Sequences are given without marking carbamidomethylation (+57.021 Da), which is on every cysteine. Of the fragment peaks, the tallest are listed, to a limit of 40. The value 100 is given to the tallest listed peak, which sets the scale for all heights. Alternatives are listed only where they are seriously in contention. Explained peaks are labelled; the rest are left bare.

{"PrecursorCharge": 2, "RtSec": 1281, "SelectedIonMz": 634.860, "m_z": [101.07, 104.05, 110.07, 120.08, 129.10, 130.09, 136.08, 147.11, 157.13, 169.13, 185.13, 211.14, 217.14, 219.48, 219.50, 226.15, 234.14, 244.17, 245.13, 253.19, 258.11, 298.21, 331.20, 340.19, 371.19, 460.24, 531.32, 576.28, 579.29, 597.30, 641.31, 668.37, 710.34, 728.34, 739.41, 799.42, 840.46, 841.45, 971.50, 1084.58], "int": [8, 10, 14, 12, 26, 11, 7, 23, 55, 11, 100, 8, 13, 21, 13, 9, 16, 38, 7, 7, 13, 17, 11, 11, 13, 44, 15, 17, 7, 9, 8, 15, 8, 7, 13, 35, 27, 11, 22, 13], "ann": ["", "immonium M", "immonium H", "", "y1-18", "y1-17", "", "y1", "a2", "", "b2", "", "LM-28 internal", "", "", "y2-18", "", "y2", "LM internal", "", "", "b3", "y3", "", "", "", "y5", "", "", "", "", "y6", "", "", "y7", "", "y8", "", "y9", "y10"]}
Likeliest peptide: LALMTAHSLSPK [fairly high, 90%]
PTMs: none
Chemical formula: C56H97N15O16S
Monoisotopic mass: 1267.6958 Da
Explained intensity: 61%
Cleavages seen: 9 of 11
Protein match: Cell division control protein 53 (CDC53, Q12018)
Location: 366-377
Species: Saccharomyces cerevisiae
Precursor neutral mass: 1267.705 Da
Residues whose order the peaks leave open: L1-A2, S8-L9

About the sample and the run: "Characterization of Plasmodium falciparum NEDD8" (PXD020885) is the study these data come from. The sample was obtained from Saccharomyces cerevisiae. Protease for the digest: trypsin. Mass spectrometer: Q Exactive HF. Fragmentation method: HCD.